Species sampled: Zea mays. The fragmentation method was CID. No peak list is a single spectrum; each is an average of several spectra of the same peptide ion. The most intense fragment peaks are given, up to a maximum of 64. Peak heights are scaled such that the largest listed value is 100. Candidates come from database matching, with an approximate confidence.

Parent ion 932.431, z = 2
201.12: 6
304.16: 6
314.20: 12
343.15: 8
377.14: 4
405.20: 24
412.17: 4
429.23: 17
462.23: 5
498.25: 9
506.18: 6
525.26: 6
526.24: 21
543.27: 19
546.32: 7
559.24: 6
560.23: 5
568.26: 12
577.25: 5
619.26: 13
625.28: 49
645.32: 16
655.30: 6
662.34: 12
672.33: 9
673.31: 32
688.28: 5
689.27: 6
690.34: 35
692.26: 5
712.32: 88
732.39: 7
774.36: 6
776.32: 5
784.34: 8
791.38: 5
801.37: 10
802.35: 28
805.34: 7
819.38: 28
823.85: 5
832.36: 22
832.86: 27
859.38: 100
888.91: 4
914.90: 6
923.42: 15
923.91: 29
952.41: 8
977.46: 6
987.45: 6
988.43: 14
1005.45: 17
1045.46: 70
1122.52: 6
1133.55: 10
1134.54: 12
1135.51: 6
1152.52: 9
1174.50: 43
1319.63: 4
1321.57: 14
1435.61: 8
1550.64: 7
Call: SLLDNFEWFSGYTER
Estimated confidence: 99%
Elemental formula: C86H118N20O27; Matched intensity: 83%
Peak annotations: 304.16: y2; 405.20: y3; 568.26: y4; 625.28: y5; 712.32: y6; 859.38: y7; 1045.46: y8; 1174.50: y9; 1321.57: y10; 1435.61: y11; 1550.64: y12; 832.36: y13++; 888.91: y14++; 201.12: b2; 314.20: b3; 429.23: b4; 543.27: b5; 690.34: b6; 819.38: b7; 1005.45: b8; 1152.52: b9; 823.85: y13-NH3++; 525.26: b5-H2O; 526.24: b5-NH3; 672.33: b6-H2O; 673.31: b6-NH3; 801.37: b7-H2O; 802.35: b7-NH3; 987.45: b8-H2O; 988.43: b8-NH3; 662.34: a6; 791.38: a7; 977.46: a8; 923.42: precursor-H2O++; 923.91: precursor-NH3++; 343.15: int LDN; 377.14: int DNF; 506.18: int DNFE; 832.86: y13++ isotope